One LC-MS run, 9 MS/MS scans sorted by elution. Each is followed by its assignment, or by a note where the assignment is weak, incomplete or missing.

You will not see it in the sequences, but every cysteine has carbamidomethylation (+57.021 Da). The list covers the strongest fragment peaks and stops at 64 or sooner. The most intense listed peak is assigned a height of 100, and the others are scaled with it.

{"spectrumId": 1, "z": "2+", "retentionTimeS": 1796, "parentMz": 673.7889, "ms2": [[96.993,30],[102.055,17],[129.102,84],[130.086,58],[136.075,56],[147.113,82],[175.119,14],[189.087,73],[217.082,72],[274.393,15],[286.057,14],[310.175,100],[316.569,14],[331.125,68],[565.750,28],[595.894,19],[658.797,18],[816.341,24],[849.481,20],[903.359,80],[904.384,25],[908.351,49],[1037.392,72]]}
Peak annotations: 102.055 = imm(E); 129.102 = y1-H2O; 130.086 = y1-NH3; 136.075 = imm(Y); 147.113 = y1; 189.087 = a2; 217.082 = b2; 310.175 = y2; 331.125 = b3; 565.750 = y9++; 816.341 = y6; 903.359 = y7; 908.351 = b8; 1037.392 = b9
Peptide: SENISPEEEYK and a sodium ion in place of a proton (+21.982 Da), position not fixed by the fragments (90%)
Organism: Mus musculus
Observed mass: 1345.563 Da

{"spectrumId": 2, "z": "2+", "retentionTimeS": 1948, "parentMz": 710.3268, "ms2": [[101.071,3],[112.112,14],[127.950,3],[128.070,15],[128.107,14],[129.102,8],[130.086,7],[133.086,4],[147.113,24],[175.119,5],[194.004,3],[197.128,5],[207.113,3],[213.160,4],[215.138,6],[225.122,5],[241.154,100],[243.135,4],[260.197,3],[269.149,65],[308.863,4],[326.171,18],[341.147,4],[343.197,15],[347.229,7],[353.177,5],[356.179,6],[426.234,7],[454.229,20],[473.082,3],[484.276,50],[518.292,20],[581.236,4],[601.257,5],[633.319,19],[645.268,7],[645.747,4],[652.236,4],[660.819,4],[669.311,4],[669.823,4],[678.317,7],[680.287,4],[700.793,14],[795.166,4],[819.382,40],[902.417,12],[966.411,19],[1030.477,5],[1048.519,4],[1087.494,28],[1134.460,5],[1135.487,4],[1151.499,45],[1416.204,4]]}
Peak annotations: 101.071 = imm(Q); 112.112 = a1; 129.102 = y1-H2O; 130.086 = y1-NH3; 147.113 = y1; 241.154 = a2; 260.197 = y2; 269.149 = b2; 326.171 = b3; 347.229 = y3; 426.234 = a4; 454.229 = b4; 518.292 = y5; 633.319 = y6; 819.382 = y8; 902.417 = y9-CH4SO; 966.411 = y9; 1030.477 = y10-CH4SO; 1087.494 = y11-CH4SO; 1151.499 = y11
Peptide: (+26)-LEGQM(ox)GEDGNSIK (80%)
Observed mass: 1418.639 Da

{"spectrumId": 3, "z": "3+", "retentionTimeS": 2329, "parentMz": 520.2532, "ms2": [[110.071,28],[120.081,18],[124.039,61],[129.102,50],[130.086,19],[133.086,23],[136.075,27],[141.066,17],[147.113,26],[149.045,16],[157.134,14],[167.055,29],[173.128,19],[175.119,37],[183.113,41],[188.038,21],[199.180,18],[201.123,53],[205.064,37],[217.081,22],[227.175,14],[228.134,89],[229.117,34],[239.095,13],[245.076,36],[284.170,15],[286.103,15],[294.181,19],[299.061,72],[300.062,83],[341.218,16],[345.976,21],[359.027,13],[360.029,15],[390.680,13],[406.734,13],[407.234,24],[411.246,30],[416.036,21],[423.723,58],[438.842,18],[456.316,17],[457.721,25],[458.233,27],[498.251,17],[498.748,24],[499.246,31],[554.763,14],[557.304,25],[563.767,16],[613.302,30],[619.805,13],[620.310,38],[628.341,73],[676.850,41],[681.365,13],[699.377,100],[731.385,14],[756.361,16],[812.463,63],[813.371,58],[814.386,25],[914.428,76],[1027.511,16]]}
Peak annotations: 110.071 = imm(H); 175.119 = y1; 201.123 = a2; 229.117 = b2; 411.246 = y3; 457.721 = y8++; 613.302 = y5; 756.361 = y6; 813.371 = y7; 914.428 = y8; 1027.511 = y9
Peptide: IDESSLTGE(me)SDHVR (90%)
Modifications: methylation on E9
Calculated monoisotopic mass: 1557.7271 Da
Error: +6.9 ppm
Bond coverage: 8 of 13
Organism: Mus musculus
Observed mass: 1557.738 Da

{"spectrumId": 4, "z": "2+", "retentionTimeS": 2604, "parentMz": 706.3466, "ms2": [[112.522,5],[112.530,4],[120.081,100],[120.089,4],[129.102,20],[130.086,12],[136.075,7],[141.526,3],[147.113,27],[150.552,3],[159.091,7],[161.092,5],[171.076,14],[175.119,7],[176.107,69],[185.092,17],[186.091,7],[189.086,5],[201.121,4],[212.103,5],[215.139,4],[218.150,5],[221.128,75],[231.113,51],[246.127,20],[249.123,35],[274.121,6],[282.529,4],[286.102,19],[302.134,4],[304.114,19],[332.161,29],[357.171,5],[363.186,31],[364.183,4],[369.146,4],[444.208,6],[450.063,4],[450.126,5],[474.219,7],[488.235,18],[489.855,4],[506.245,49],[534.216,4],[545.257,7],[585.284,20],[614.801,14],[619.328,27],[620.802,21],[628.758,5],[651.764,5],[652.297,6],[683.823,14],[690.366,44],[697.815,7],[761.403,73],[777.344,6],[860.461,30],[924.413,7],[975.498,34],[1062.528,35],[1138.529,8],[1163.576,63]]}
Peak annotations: 120.081 = imm(F); 129.102 = y1-H2O; 130.086 = y1-NH3; 147.113 = y1; 161.092 = internal TS-CO; 171.076 = internal TS-H2O; 189.086 = internal TS; 221.128 = a2; 231.113 = b2-H2O; 249.123 = b2; 286.102 = internal TSD-H2O; 302.134 = internal SDV; 304.114 = internal TSD; 332.161 = b3-H2O; 363.186 = y3; 488.235 = y4-H2O; 506.245 = y4; 534.216 = b5-H2O; 619.328 = y5; 690.366 = y6; 761.403 = y7; 975.498 = y9; 1062.528 = y10; 1163.576 = y11
Peptide: FTTSDVAAIE(me)TDK (90%)
Modifications: methylation on E10
Calculated monoisotopic mass: 1410.6878 Da
Error: -6.5 ppm
Bond coverage: 9 of 12
Organism: Mus musculus
Observed mass: 1410.679 Da

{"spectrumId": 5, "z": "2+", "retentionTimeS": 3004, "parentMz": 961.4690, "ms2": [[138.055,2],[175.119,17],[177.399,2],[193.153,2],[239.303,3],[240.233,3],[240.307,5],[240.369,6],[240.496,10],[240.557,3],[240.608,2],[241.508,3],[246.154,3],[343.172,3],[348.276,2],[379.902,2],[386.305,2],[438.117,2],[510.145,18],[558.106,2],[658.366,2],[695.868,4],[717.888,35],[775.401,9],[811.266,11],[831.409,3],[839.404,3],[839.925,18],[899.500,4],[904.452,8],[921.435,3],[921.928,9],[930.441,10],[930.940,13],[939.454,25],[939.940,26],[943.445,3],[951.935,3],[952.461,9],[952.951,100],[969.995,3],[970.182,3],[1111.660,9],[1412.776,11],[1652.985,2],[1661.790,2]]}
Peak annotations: no assignments
Peptide: no reliable match
Observed mass: 1920.923 Da

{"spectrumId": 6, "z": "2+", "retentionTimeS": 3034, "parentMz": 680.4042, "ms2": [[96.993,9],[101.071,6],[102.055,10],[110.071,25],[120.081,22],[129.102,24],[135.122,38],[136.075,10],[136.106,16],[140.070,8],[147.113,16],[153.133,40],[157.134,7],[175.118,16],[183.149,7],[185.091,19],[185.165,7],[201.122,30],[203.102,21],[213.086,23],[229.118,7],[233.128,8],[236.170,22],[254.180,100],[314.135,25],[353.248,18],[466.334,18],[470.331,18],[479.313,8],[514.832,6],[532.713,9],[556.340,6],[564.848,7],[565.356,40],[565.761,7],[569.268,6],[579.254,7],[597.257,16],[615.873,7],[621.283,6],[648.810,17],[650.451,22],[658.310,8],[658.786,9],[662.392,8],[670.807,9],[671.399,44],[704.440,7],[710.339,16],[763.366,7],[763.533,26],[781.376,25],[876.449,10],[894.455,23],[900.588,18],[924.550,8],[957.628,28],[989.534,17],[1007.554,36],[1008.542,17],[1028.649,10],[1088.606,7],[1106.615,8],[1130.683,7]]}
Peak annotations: 102.055 = a1; 110.071 = imm(H); 135.122 = y1-H2O; 136.106 = y1-NH3; 153.133 = y1; 201.122 = internal VT; 203.102 = a2; 213.086 = b2-H2O; 236.170 = y2-H2O; 254.180 = y2; 314.135 = b3-H2O; 353.248 = y3; 466.334 = y4; 479.313 = y9++; 514.832 = y10++; 556.340 = y11-H2O++; 565.356 = y11++; 569.268 = a6; 579.254 = b6-H2O; 597.257 = b6; 615.873 = y12++; 650.451 = y6; 671.399 = parent-H2O++; 710.339 = b7; 763.366 = b8-H2O; 763.533 = y7; 781.376 = b8; 876.449 = b9-H2O; 894.455 = b9; 900.588 = y8; 957.628 = y9; 989.534 = b10-H2O; 1007.554 = b10; 1028.649 = y10; 1088.606 = b11-H2O; 1106.615 = b11
Peptide: ETTAGHLALLVTK(+6) (99%)
Modifications: a heavy SILAC label on K13
Calculated monoisotopic mass: 1358.7865 Da
Error: +5.4 ppm
Bond coverage: 12 of 12
Organism: Mus musculus
Observed mass: 1358.794 Da

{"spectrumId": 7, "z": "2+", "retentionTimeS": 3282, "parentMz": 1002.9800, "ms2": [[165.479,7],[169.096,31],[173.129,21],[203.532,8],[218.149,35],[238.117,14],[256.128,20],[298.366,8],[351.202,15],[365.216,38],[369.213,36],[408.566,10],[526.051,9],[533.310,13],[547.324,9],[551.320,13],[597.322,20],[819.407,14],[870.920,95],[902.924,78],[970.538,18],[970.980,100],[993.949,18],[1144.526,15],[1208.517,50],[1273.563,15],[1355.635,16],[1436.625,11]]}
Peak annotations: 169.096 = internal PA; 173.129 = a2; 218.149 = y2; 238.117 = internal PAS-H2O; 256.128 = internal PAS; 351.202 = b4-H2O; 365.216 = y3; 369.213 = b4; 551.320 = b6-H2O; 597.322 = internal PASLVE; 870.920 = y16-CH4SO++; 902.924 = y16++; 970.980 = parent-CH4SO++; 1144.526 = y10-CH4SO; 1208.517 = y10; 1273.563 = y11-CH4SO; 1436.625 = y12
Peptide: SLPASLVEPDFVM(ox)TDFAK plus a sodium ion in place of a proton (+21.982 Da), site not determined (40%)
Observed mass: 2003.945 Da

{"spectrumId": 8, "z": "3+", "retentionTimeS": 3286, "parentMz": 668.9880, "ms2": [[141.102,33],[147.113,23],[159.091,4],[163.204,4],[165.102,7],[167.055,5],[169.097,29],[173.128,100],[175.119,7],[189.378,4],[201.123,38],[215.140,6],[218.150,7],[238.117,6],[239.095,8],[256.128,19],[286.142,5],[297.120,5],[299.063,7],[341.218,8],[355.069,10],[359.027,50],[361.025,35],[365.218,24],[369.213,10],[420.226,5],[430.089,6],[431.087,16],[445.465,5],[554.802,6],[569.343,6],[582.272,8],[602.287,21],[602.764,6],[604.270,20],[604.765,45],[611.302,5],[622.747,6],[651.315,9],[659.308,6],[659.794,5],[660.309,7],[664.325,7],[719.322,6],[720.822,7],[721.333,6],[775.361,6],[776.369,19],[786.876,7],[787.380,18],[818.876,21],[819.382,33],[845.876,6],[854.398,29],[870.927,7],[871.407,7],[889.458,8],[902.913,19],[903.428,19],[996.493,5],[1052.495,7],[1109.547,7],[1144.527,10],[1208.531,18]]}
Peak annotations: 147.113 = y1; 173.128 = a2; 201.123 = b2; 218.150 = y2; 238.117 = internal PAS-H2O; 256.128 = internal PAS; 341.218 = a4; 365.218 = y3; 369.213 = b4; 602.287 = y16+++; 604.765 = y10++; 664.325 = y6-CH4SO; 775.361 = y13++; 786.876 = y14-CH4SO++; 818.876 = y14++; 819.382 = y14++ 13C; 845.876 = y15-NH3++; 854.398 = y15++; 1144.527 = y10-CH4SO; 1208.531 = y10
Peptide: SLPASLVEPDFVM(ox)TDFAK, carrying a sodium ion in place of a proton (+21.982 Da) at an undetermined site (40%)
Observed mass: 2003.942 Da

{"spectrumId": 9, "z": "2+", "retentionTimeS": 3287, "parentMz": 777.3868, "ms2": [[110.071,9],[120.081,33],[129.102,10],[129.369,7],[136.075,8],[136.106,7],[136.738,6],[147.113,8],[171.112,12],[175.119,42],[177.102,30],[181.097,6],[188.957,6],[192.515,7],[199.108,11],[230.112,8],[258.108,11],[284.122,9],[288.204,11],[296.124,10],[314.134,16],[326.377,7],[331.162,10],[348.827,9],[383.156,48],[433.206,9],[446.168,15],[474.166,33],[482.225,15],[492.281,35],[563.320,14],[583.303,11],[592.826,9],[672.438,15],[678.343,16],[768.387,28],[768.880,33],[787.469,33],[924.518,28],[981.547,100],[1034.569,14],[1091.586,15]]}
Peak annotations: 110.071 = imm(H); 171.112 = a2; 175.119 = y1; 181.097 = b2-H2O; 199.108 = b2; 288.204 = y2; 296.124 = b3-H2O; 314.134 = b3; 446.168 = a4; 474.166 = b4; 672.438 = y6; 678.343 = y12++; 768.387 = parent-H2O++; 768.880 = parent-NH3++; 787.469 = y7; 924.518 = y8; 981.547 = y9
Peptide: (+26)-ATDCVGHDVATLLR (85%)
Modifications: an acetaldehyde adduct on the N-terminus
Calculated monoisotopic mass: 1552.7668 Da
Error: -5.0 ppm
Bond coverage: 9 of 13
Organism: Mus musculus
Observed mass: 1552.759 Da

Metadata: Biological source: Mus musculus. Sample details: medium: heavy lysine (13C6-lysine) diet. Protease for the digest: trypsin. These are HCD spectra acquired on Q Exactive.